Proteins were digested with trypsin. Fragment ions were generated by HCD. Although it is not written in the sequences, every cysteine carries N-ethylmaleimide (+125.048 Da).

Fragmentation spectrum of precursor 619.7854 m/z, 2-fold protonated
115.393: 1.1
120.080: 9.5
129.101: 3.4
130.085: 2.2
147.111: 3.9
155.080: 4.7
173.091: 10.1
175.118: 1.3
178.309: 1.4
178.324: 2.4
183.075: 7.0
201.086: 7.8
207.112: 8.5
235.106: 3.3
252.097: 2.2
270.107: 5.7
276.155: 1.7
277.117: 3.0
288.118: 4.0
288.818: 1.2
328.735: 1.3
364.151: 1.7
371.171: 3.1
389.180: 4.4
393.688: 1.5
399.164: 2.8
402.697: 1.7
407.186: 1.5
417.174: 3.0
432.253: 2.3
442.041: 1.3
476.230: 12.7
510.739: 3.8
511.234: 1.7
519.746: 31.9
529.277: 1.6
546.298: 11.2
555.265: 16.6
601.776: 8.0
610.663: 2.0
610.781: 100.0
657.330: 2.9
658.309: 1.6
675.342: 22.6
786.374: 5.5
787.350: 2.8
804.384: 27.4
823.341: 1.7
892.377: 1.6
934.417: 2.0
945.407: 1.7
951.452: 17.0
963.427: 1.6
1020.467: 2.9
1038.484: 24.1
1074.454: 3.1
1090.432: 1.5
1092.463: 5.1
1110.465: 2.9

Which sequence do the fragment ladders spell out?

Neutral precursor mass: 1237.556 Da, from m/z 619.7854 at charge 2+.

Reading the y ions from the C-terminus, with water plus a proton (19.018) as the start:
y1 147.111: +128.093 = K
y2 276.155: +129.044 = E
y3 432.253: +156.098 = R
y4 546.298: +114.045 = N
y5 675.342: +129.044 = E
y6 804.384: +129.042 = E
y7 951.452: +147.068 = F
y8 1038.484: +87.032 = S
Last y ion to MH+: 200.08 = possibly A + E (order not shown)

b series read N-terminus first; origin at a proton (1.007):
b2 201.086: +200.079 = possibly A + E (order not shown)
b3 288.118: +87.032 = S
b 963.427: +675.309 = a stretch of undetermined residues
b 1092.463: +129.036 = E
From: last b ion; to: whole peptide (MH+ - H2O); difference: 128.09 = K

Result: [gap 200.079]SFEENREK, incomplete where a mass is shown.

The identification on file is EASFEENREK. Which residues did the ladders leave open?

- EA: calculated 200.080, observed 200.079
The peptide's calculated mass is 1237.557 Da.

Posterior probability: 0.99
Assigned peaks:
mz,ion
120.080,F immonium
129.101,y1-H2O
130.085,y1-NH3
147.111,y1
173.091,a2
183.075,b2-H2O
201.086,b2
207.112,int SF-CO
235.106,int SF
270.107,b3-H2O
276.155,y2
277.117,int FE
288.118,b3
364.151,int SFE
393.688,y6-H2O++
402.697,y6++
417.174,b4-H2O
432.253,y3
476.230,y7++
510.739,y8-H2O++
511.234,y8-NH3++
519.746,y8++
529.277,y4-NH3
546.298,y4
555.265,y9++
610.781,precursor-H2O++
657.330,y5-H2O
658.309,y5-NH3
675.342,y5
786.374,y6-H2O
787.350,y6-NH3
804.384,y6
934.417,y7-NH3
945.407,b8-H2O
951.452,y7
963.427,b8
1020.467,y8-H2O
1038.484,y8
1074.454,b9-H2O
1092.463,b9